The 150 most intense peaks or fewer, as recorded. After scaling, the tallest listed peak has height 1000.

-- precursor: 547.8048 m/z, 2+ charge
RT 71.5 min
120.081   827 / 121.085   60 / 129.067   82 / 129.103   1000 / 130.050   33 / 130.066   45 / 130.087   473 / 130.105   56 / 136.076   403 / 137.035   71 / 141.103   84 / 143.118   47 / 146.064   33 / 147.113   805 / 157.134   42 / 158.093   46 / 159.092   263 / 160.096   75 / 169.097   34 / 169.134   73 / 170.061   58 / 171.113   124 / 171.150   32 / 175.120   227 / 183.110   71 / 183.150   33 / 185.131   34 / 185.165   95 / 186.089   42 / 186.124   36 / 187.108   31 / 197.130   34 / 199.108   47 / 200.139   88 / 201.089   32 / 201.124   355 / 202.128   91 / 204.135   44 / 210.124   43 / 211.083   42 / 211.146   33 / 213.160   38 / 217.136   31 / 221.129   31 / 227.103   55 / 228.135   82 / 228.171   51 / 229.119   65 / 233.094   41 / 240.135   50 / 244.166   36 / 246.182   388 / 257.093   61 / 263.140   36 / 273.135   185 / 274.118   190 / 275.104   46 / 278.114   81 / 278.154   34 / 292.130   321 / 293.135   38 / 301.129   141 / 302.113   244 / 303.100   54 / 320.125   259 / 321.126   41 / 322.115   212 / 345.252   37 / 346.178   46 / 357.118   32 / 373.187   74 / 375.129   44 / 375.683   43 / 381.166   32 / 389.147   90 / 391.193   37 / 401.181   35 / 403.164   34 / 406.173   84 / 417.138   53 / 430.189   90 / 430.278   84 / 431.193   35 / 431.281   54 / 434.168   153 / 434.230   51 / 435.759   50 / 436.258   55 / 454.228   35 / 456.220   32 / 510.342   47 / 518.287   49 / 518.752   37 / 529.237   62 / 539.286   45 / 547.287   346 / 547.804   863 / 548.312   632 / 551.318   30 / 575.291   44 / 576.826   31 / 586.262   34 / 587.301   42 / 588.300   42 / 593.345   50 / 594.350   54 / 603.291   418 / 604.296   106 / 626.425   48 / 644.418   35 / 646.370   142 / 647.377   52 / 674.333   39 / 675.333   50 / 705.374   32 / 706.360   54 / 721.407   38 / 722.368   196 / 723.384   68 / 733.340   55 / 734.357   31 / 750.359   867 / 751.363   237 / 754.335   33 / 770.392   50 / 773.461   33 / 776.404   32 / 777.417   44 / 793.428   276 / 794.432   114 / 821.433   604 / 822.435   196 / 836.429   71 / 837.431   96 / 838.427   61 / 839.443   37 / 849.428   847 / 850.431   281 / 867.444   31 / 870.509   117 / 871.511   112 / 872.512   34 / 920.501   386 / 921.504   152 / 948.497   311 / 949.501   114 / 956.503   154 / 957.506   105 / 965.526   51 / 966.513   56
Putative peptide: (+26)-RGESFFVVK - 30%
Observed mass: 1093.595 Da
What each peak is: y1 147.113, y2 246.182, y3 345.252, b4 456.220, b5 603.291, b6 750.359, b6^2 375.683, b7 849.428, b8 948.497, y1-H2O 129.103, y1-NH3 130.087, y2-H2O 228.171, b5-NH3 586.262, b6-NH3 733.340, a6 722.368, a7 821.433, a8 920.501, parent^2 547.804, imm. F 120.081, imm. F iso1 121.085, b5 iso1 604.296, b6 iso1 751.363, a7 iso1 822.435, b7 iso1 850.431, a8 iso1 921.504, b8 iso1 949.501

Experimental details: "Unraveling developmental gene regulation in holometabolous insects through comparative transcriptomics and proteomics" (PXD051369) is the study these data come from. The origin of the sample is Bombyx mori. Sample conditions: material: whole animal; time: pupa, day 3 post-pupation; stage: pupa. Proteins were subjected to digestion with trypsin. Instrument: Orbitrap Exploris 480 (fragmentation by HCD).